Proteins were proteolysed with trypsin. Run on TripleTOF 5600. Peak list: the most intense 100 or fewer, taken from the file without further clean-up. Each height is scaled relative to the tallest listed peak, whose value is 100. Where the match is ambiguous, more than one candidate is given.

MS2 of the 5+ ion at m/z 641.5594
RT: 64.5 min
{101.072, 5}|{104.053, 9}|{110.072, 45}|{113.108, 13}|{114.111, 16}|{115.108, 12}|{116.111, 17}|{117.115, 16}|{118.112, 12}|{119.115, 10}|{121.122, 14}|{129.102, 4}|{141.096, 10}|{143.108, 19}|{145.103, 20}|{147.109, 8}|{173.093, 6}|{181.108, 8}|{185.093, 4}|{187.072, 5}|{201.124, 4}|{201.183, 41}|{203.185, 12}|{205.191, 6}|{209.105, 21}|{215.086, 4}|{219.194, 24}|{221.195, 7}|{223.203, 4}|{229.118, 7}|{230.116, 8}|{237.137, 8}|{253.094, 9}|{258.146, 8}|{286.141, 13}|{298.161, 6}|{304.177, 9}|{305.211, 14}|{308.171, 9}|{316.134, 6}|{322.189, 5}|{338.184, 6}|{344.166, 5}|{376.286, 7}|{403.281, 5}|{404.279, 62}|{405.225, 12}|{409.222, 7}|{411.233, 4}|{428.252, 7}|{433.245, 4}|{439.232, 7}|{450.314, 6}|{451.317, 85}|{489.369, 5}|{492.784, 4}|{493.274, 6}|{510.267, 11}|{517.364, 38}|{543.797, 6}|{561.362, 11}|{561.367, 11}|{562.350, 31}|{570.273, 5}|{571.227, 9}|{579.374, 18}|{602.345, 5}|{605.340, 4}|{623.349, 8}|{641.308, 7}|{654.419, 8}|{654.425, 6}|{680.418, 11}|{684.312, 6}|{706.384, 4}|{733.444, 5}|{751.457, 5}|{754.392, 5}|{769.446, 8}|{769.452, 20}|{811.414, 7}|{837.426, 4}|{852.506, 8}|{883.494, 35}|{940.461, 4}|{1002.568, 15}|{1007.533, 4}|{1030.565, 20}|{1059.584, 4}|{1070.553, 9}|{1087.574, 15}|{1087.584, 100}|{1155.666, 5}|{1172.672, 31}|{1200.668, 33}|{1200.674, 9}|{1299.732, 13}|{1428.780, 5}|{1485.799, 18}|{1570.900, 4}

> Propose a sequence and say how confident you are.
{"(itraq8)-VIHDNFGIVEGLMTTVHAITATQK(itraq8)": "99%"}

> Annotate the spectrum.
- imm(Q), 101.072
- imm(M), 104.053
- imm(H), 110.072
- reporter, 113.108
- reporter, 114.111
- reporter, 115.108
- reporter, 116.111
- reporter, 117.115
- reporter, 118.112
- reporter, 119.115
- reporter, 121.122
- internal TA, 173.093
- internal HA-CO, 181.108
- internal EG, 187.072
- internal TV, 201.124
- internal HA, 209.105
- internal VE, 229.118
- internal VH, 237.137
- internal HD, 253.094
- internal VEG, 286.141
- tag ion, 305.211
- internal VHA, 308.171
- internal HAI, 322.189
- internal TVH, 338.184
- a1, 376.286
- b1, 404.279
- internal TVHA, 409.222
- b5-H2O++, 433.245
- internal TTVH, 439.232
- y1, 451.317
- a2, 489.369
- b2, 517.364
- y2-H2O, 561.367
- y2-NH3, 562.350
- y2, 579.374
- b3, 654.425
- y3, 680.418
- b10-NH3++, 706.384
- y4-H2O, 733.444
- y4, 751.457
- b4, 769.452
- y5, 852.506
- b5, 883.494
- y16++, 1002.568
- b16-NH3++, 1007.533
- b6, 1030.565
- a7, 1059.584
- b7-NH3, 1070.553
- b7, 1087.584
- y8-H2O, 1155.666
- a8, 1172.672
- b8, 1200.668
- b9, 1299.732
- b10, 1428.780
- b11, 1485.799